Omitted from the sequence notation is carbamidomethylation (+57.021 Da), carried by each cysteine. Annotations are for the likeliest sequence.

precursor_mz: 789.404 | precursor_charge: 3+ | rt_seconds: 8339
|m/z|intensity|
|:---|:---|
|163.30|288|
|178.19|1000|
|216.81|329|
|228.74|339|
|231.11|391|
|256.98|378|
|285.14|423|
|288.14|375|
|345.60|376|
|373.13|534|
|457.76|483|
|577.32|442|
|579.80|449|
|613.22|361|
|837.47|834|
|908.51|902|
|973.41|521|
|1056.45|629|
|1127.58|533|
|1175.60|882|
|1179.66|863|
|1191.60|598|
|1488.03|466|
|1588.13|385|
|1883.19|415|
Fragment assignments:
285.14,b2
577.32,y5
837.47,y7
908.51,y8
973.41,b8
1056.45,b9-H2O
1179.66,y11
Suggested sequence: FHNIMSNETIGTLAFLTSEIK
Certainty: 90%
Modified residues: none | Chemical formula: C106H168N26O33S | Calculated mass: 2365.1988 Da | Matched intensity: 35% | Bonds covered: 6 of 20 | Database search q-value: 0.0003 | Species: Homo sapiens | Observed mass: 2365.190 Da

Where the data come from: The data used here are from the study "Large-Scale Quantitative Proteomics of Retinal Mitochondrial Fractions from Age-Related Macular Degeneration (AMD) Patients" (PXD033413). The material is from Homo sapiens. Peptides were generated by digestion with trypsin. Analysis was carried out on Orbitrap Fusion Lumos.